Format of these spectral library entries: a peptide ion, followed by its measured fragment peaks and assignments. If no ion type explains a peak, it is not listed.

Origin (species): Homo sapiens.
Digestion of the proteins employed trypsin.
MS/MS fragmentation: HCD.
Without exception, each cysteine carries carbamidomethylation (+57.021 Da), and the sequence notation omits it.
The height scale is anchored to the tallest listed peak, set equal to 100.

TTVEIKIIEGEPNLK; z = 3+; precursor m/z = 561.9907
	129.1025, 60.4 [y1-H2O]
	130.0865, 54.2 [y1-NH3]
	147.1131, 16.0 [y1]
	173.1289, 19.0 [internal-TV-CO]
	175.1084, 51.0 [a2]
	185.0927, 19.2 [b2-H2O]
	201.1239, 16.3 [internal-TV]
	203.1030, 19.2 [b2]
	229.1190, 13.7 [internal-VE]
	300.1549, 8.8 [internal-IEG]
	471.2941, 62.1 [y4]
	484.3148, 16.2 [internal-EIKI]
	570.8383, 12.2 [y10 2+]
	600.3398, 9.0 [y5]
	657.3576, 35.6 [y6]
	682.8969, 14.7 [y12-H2O 2+]
	741.4376, 13.0 [y13 2+]
	786.4022, 51.4 [y7]
	899.4865, 100.0 [y8]
	1012.5696, 51.6 [y9]
ID confidence: 99%

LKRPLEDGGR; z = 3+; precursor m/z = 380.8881
	84.0451, 10.1 [imm(E-H2O)]
	84.0814, 42.4 [imm(K-NH3)]
	86.0970, 100.0 [imm(L/I)]
	102.0552, 7.1 [imm(E)]
	112.0873, 12.4 [imm(R-NH3)]
	158.0926, 14.1 [y1-NH3]
	175.1190, 32.1 [y1]
	289.1621, 40.3 [y3]
	404.1894, 21.8 [y4]
	450.2387, 42.2 [y8 2+]
	505.2793, 8.6 [y9-H2O 2+]
	514.2865, 94.5 [y9 2+]
	743.3695, 8.3 [y7]
ID confidence: 99%